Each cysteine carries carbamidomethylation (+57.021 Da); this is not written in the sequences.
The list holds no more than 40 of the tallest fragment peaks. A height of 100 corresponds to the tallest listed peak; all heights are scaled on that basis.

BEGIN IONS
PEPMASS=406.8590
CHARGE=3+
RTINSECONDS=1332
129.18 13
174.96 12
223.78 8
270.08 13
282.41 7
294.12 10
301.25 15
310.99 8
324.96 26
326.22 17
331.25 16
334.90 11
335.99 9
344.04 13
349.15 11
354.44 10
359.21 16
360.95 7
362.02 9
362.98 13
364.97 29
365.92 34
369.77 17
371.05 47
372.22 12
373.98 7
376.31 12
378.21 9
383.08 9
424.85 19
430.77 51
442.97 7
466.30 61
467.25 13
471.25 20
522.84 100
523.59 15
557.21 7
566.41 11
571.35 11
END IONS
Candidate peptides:
1. SSLAPDSDDRR (99%)
Elemental formula: C47H79N17O21; Theoretical neutral mass: 1217.5636 Da; Precursor error: -6.9 ppm; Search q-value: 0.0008; Organism: Pseudomonas putida
Peak annotations:
- 331.25: y2
- 223.78: y3(2+)
- 324.96: y5(2+)
- 430.77: y7(2+)
- 466.30: y8(2+)
- 566.41: y10(2+)
- 359.21: b4
- 571.35: b6
- 557.21: y10-H2O(2+)
- 270.08: b3-H2O
- 174.96: b2 or y1
- 378.21: b8-H2O(2+) or y10(3+)
- 522.84: y9(2+) or b10(2+)

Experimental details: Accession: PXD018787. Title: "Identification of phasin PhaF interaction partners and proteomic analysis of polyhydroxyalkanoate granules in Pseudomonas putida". The sample was prepared from Pseudomonas putida KT2440. Conditions of this sample: strain: KT2440; material: PHA granules; medium: M63 nitrogen-limited minimal medium with 15 mM sodium octanoate; time: 24 hours; extract: glycerol gradient granule isolation. Digestion enzyme: trypsin. The instrument was LTQ Orbitrap Velos, and the fragmentation method was CID. MS2 resolution: low (0.5 m/z tolerance).